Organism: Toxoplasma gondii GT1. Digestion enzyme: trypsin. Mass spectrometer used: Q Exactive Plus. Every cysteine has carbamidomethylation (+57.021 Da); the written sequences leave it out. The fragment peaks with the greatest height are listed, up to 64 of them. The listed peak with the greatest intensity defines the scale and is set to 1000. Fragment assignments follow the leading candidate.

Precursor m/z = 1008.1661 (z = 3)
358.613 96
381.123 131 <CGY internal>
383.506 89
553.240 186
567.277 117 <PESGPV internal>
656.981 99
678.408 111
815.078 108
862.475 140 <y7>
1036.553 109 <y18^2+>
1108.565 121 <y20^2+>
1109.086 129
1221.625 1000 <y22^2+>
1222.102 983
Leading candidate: VTCGYPESGPVNLEVDLSKDANFIEIR, tentative, 60%; else another sequence or form, tentative, 40%
Observed mass: 3021.476 Da